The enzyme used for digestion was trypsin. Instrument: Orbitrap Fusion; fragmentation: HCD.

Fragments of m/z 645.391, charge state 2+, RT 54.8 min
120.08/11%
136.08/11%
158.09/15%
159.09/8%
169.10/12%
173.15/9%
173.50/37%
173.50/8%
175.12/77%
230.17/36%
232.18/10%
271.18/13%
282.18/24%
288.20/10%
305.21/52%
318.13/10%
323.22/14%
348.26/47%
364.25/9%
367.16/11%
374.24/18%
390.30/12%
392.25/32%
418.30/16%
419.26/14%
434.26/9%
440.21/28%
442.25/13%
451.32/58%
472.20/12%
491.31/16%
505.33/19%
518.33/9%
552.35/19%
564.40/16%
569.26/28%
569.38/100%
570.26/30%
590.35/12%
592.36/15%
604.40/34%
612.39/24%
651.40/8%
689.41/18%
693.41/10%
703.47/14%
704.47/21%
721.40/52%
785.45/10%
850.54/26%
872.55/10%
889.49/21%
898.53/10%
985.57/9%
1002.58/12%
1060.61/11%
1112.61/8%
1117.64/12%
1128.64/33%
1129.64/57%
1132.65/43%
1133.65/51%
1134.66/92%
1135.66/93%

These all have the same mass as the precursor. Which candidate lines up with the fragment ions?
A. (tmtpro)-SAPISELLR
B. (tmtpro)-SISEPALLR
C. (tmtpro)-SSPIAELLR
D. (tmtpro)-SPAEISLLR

The peptide is (tmtpro)-SISEPALLR (B).

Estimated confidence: 99%
Peak annotations: 175.12: y(1) +R, 288.20: y(2) +L, 569.38: y(5) +PAL, 785.45: y(7) +SE, 898.53: y(8) +I, 392.25: b(1) +(tmtpro)-S, 505.33: b(2) +I, 592.36: b(3) +S, 721.40: b(4) +E, 889.49: b(6) +PA, 1002.58: b(7) +L, 158.09: y(1)-NH3, 271.18: y(2)-NH3, 552.35: y(5)-NH3, 364.25: a(1), 693.41: a(4), 282.18: int PAL, 305.21: whole tag